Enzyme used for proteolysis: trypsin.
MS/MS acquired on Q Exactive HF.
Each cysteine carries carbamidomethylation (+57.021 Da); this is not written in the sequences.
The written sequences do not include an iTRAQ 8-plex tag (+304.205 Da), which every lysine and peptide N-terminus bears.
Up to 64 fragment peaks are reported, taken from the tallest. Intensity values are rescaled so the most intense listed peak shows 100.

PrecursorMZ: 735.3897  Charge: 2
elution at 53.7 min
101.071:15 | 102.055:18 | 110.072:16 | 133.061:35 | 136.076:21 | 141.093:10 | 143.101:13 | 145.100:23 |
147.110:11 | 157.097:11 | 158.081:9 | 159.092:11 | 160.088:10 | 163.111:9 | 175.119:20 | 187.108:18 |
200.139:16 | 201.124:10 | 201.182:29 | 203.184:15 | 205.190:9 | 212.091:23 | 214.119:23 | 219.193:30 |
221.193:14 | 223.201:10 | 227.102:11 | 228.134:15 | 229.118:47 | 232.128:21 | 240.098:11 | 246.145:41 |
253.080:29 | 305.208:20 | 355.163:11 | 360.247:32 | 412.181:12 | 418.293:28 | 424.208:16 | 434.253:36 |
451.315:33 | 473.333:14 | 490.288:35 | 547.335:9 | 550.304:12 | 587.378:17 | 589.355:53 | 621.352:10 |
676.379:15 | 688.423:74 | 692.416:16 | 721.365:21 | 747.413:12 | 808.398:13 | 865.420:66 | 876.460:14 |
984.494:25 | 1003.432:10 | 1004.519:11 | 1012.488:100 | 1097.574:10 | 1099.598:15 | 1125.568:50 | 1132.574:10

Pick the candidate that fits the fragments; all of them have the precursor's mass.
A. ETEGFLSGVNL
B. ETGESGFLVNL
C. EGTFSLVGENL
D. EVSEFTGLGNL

ETGESGFLVNL, option B. Matching the b and y ions to the spectrum gives 4 for A, 7 for B, 2 for C and 2 for D.

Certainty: 99%
Fragment ions: 246.145 y_2; 434.253 b_1; 721.365 b_4; 808.398 b_5; 865.420 b_6; 1012.488 b_7; 1125.568 b_8; 228.134 y_2-H2O; 229.118 y_2-NH3; 984.494 a_7; 1097.574 a_8; 102.055 imm(E)